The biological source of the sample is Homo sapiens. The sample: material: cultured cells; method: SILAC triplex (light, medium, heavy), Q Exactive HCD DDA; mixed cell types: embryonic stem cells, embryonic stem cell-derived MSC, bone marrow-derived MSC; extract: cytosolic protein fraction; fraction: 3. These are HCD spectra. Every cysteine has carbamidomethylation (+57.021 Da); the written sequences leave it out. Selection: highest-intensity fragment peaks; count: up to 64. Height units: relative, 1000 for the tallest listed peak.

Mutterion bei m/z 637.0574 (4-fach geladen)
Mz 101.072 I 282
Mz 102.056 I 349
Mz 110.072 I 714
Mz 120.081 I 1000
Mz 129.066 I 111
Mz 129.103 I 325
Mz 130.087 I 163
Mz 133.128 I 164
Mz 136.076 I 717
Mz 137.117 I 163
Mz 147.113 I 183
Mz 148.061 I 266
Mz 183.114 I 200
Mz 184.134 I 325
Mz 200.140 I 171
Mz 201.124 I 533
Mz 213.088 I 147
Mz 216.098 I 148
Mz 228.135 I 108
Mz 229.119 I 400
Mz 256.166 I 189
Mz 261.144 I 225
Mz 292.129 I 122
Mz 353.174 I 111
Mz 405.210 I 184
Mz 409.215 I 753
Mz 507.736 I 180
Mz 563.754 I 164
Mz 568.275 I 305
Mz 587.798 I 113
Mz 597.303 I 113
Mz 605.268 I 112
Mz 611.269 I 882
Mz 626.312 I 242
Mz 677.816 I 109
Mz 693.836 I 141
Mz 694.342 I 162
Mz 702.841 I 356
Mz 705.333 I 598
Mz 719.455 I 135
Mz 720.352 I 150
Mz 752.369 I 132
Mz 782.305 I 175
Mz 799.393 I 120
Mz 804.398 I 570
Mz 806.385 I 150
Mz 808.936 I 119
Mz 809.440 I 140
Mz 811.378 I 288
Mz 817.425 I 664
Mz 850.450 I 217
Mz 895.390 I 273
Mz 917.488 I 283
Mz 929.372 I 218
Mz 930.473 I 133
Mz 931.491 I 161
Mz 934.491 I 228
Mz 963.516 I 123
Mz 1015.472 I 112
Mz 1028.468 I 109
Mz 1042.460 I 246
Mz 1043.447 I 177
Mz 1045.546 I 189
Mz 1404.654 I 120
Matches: {"IDSEGHAANFVETEQIVHYNGSK": "99%"}
Modified residues: none
Calculated monoisotopic mass: 2544.1881 Da
Mass error: +4.9 ppm
Explained intensity: 51%
Species: Homo sapiens
Measured neutral mass: 2544.200 Da
Interpreted peaks:
immonium F: 120.08
immonium Y: 136.08
immonium H: 110.07
y6: 705.33
y7: 804.40
a2: 201.12
b2: 229.12
y12 2+: 702.84
immonium E: 102.06
y1-H2O: 129.10
y5: 568.28
y22 3+: 811.38
y8: 917.49
immonium Q: 101.07
b9: 895.39
b10: 1042.46
y9: 1045.55
y4: 405.21
y1: 147.11
y1-NH3: 130.09
y12-H2O 2+ 13C: 694.34
y12-H2O 2+: 693.84
y13 2+: 752.37
y10 2+: 587.80
y6 2+: 353.17